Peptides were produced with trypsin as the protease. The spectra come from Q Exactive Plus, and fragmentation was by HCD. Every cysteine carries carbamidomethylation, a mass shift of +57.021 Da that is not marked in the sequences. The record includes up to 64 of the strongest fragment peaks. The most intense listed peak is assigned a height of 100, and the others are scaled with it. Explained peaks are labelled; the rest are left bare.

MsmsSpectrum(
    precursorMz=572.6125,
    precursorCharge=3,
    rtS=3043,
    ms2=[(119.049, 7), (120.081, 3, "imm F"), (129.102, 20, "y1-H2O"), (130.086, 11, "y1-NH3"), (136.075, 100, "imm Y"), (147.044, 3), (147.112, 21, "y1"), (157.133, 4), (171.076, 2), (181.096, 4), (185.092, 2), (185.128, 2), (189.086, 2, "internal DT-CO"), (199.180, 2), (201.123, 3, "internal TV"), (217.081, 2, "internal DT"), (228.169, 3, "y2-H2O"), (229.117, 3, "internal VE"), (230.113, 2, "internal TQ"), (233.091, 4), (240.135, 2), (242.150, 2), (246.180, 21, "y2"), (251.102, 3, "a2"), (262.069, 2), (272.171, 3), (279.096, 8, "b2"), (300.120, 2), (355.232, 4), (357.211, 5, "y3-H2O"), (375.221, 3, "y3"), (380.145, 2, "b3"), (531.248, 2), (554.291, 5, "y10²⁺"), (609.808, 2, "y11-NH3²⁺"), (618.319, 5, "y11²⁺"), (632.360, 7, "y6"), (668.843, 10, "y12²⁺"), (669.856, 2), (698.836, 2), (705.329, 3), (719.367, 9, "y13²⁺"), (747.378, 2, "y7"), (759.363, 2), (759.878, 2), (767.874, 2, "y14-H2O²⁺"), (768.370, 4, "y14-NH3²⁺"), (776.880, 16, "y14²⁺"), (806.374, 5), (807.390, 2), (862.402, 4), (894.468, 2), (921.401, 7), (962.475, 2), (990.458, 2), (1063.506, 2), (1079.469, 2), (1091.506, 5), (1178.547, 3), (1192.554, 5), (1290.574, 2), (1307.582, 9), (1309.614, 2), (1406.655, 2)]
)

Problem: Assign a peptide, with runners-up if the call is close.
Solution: YDTTQGRFDGTVEVK
P(correct): 0.99

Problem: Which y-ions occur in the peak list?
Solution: y1, y2, y3, y6, y7, y10, y11, y12, y13 and y14.

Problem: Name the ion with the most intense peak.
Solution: The peak at m/z 136.075 comes from imm Y, that is, the immonium ion of tyrosine.

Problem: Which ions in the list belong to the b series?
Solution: b2 and b3.